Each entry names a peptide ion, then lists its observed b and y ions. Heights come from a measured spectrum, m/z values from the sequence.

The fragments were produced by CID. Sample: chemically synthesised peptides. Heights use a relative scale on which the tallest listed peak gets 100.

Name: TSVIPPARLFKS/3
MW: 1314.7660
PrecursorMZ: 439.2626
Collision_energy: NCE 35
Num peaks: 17
189.087 17 b2
191.110 1 y3++
288.155 10 b3
325.703 6 y5++
361.221 15 y6++
381.213 4 y3
401.239 19 b4
409.748 9 y7++
411.745 72 b8++
458.274 100 y8++
514.816 92 y9++
541.821 3 b10++
564.350 71 y10++
605.869 14 b11++
607.866 19 y11++
666.382 7 b7
818.488 2 y7

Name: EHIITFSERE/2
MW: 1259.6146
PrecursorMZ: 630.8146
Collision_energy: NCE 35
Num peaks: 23
267.109 23 b2
297.666 3 b5++
304.162 7 y2
334.156 4 y5++
371.200 5 b6++
380.193 44 b3
414.716 1 b7++
433.204 7 y3
441.222 2 y7++
493.277 14 b4
497.764 3 y8++
520.236 24 y4
557.288 34 b9++
566.293 14 y9++
594.325 12 b5
667.305 37 y5
741.393 5 b6
768.352 100 y6
828.425 3 b7
881.436 93 y7
957.468 2 b8
994.520 58 y8
1113.569 3 b9

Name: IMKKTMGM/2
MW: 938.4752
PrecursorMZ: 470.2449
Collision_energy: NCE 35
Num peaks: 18
150.058 3 y1
207.080 4 y2
245.132 11 b2
251.165 1 b4++
338.120 3 y3
348.183 19 y6++
367.209 2 b6++
373.227 4 b3
395.719 8 b7++
413.703 57 y7++
439.168 32 y4
501.322 3 b4
567.263 24 y5
602.369 3 b5
695.358 100 y6
733.410 6 b6
790.431 4 b7
826.398 19 y7

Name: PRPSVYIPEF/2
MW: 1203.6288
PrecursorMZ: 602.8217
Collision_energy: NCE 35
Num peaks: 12
254.161 2 b2
392.182 70 y3
407.235 2 b7++
438.246 2 b4
455.761 4 b8++
505.266 4 y4
520.282 13 b9++
537.314 3 b5
700.378 4 b6
813.462 100 b7
951.482 2 y8
1039.557 3 b9

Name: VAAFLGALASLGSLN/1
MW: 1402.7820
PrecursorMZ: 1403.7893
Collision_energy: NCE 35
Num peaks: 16
559.324 2 b6
630.361 7 b7
661.352 3 y7
743.445 24 b8
774.436 5 y8
814.482 47 b9
845.473 2 y9
901.514 24 b10
902.494 12 y10
1014.598 39 b11
1015.578 10 y11
1071.620 54 b12
1158.652 36 b13
1162.647 5 y12
1233.684 14 y13
1271.736 100 b14

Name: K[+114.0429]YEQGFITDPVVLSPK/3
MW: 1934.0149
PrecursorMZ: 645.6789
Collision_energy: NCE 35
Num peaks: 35
244.166 5 y2
321.713 1 y6++
331.198 31 y3
332.158 4 b4++
370.239 32 y7++
406.208 4 b2
427.753 6 y8++
434.203 13 b6++
444.282 4 y4
478.277 19 y9++
490.745 45 b7++
535.251 27 b3
541.269 24 b8++
543.350 7 y5
598.783 100 b9++
608.353 6 y11++
636.864 6 y12++
663.310 4 b4
696.843 3 b11++
700.893 2 y13++
720.331 6 b5
739.471 78 y7
746.378 13 b12++
765.414 2 y14++
802.920 38 b13++
846.436 12 b14++
846.946 13 y15++
854.498 29 y8
867.400 34 b6
894.962 1 b15++
955.546 49 y9
980.484 16 b7
1068.630 9 y10
1081.531 2 b8
1196.558 6 b9

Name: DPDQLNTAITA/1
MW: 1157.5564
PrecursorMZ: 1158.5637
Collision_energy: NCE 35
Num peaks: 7
569.257 5 b5
683.299 4 b6
784.347 10 b7
831.457 1 y8
855.384 39 b8
968.468 100 b9
1069.516 44 b10

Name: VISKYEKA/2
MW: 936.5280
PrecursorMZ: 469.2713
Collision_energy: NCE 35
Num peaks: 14
213.160 20 b2
214.647 2 b4++
218.150 5 y2
300.192 3 b3
363.195 14 y6++
419.737 18 y7++
424.747 15 b7++
428.287 2 b4
510.256 9 y4
638.351 7 y5
720.393 8 b6
725.383 100 y6
838.467 5 y7
848.488 1 b7

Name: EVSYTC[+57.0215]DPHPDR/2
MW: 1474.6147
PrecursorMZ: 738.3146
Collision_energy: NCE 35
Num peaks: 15
316.150 1 b3
387.199 24 y3
499.211 2 y8++
524.258 3 y4
580.261 7 b5
621.310 100 y5
624.259 33 y10++
673.793 4 y11++
855.319 27 b7
896.368 14 y7
997.416 18 y8
1089.431 21 b9
1160.479 5 y9
1247.511 9 y10
1301.510 4 b11

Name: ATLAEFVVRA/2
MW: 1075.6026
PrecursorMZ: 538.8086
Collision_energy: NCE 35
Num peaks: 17
173.092 4 b2
246.156 5 y2
286.176 1 b3
345.224 6 y3
357.213 4 b4
444.293 7 y4
452.766 6 y8++
486.256 7 b5
494.285 100 b9++
503.290 3 y9++
591.361 9 y5
633.324 3 b6
720.404 11 y6
732.393 4 b7
791.441 7 y7
831.461 5 b8
904.525 3 y8

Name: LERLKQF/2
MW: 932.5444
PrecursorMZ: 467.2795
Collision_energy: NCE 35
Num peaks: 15
166.086 10 y1
243.134 3 b2
294.145 12 y2
320.711 6 b5++
346.216 14 y5++
384.740 93 b6++
399.235 10 b3
410.737 6 y6++
422.240 5 y3
512.319 7 b4
535.324 3 y4
640.414 100 b5
691.425 10 y5
768.473 8 b6
820.468 3 y6